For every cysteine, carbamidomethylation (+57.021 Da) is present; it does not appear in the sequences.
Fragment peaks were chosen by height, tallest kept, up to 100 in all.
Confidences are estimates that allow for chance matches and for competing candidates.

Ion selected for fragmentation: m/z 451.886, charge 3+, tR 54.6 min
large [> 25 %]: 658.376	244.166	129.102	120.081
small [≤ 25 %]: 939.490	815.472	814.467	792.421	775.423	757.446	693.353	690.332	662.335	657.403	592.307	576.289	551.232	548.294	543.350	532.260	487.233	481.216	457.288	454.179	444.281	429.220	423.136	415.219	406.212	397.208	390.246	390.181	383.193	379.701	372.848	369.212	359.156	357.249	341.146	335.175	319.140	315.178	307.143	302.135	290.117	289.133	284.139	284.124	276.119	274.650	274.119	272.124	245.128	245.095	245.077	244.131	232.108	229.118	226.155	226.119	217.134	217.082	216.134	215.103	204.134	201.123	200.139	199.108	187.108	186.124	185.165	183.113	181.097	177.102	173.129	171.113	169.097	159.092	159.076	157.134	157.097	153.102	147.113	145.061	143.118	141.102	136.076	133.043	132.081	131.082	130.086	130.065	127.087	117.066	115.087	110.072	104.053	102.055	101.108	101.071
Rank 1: SARNFNLPM(+15.99)CK
Confidence in the match: 99%
Could also be: n/a
Modified residues: oxidation on M9
Theoretical neutral mass: 1352.6329 Da
Explained intensity: 29%
Backbone bonds with an ion: 9 of 10
Species: Mus musculus
Observed mass: 1352.636 Da
Peak assignments: 129.102: y1-H2O+, 120.081: immonium F, 147.113: y1+, 690.332: b6+, 551.232: y4+, 487.233: y4-CH4SO+, 307.143: y2+, 130.086: y1-NH3+, 429.220: b4+, 454.179: y3+, 390.181: y3-CH4SO+, 548.294: a5+, 576.289: b5+, 131.082: a2+, 662.335: a6+, 276.119: y4++, 101.108: immonium K, 315.178: b3+, 104.053: immonium M, 159.076: b2+, 289.133: y2-H2O+, 133.043: immonium C(cam), 290.117: y2-NH3+
Another precursor seems to contribute: SGVDVSLPK [z=2] - 145.061: b2+, 244.131: b3+, 244.166: y2+, 357.249: y3+, 359.156: b4+, 444.281: y4+, 543.350: y5+, 658.376: y6+, 757.446: y7+, 814.467: y8+

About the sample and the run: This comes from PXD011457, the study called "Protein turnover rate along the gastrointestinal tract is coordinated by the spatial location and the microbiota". The sample derives from Mus musculus. The sample: fraction: SAX fraction pH 11. Proteolysis: trypsin. Acquired with HCD fragmentation.